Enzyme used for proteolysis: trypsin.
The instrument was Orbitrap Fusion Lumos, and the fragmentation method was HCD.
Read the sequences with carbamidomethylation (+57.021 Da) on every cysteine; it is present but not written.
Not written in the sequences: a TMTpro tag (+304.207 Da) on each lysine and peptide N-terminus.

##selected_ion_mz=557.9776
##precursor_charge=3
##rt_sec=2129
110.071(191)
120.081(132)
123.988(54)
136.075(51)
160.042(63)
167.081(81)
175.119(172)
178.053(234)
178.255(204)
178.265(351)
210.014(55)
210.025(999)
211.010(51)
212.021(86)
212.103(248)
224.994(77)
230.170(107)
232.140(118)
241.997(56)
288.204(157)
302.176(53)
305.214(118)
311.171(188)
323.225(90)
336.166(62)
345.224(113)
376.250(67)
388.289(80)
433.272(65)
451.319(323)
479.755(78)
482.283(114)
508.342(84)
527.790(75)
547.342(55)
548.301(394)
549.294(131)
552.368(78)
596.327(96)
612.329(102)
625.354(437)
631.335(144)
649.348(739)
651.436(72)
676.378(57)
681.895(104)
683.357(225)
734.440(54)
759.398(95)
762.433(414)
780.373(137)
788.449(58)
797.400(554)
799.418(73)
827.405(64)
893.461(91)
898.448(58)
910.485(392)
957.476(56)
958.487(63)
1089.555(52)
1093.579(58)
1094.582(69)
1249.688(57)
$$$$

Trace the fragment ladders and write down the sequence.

For the precursor at m/z 557.9776 in charge state 3+, the neutral mass is 1670.911 Da.

The y series goes from the C-terminus, and its starting value is water plus a proton (19.018):
y1 175.119: +156.101 = R
y2 232.140: +57.021 = G
y3 345.224: +113.084 = L/I
y4 482.283: +137.059 = H
y5 596.327: +114.044 = N
y6 683.357: +87.030 = S
y7 797.400: +114.043 = N
y8 910.485: +113.085 = L/I
Final y -> MH+: 761.43 = an unassigned stretch

Starting from a proton (1.007), the b series reads from the N-terminus:
b1 376.250: +375.243 = A with the terminal +304.21
b2 433.272: +57.022 = G
b3 548.301: +115.029 = D
b4 649.348: +101.047 = T
b5 762.433: +113.085 = L/I

The sequence assigned to this spectrum is AGDTILNSNHIGR, and its computed mass is 1670.902 Da. The steps do not tell L from I, so the letters chosen there are not shown by the ladders.

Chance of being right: 99%
Fragment annotation: b4 = 649.348, y7 = 797.400, b5 = 762.433, b3 = 548.301, y8 = 910.485, y6 = 683.357, imm(H) = 110.071, y1 = 175.119, b4-H2O = 631.335, y7-NH3 = 780.373, tag ion = 305.214, y2 = 232.140, y4 = 482.283, y3 = 345.224, y5 = 596.327, y8-NH3 = 893.461, b1 = 376.250, b2 = 433.272, a5 = 734.440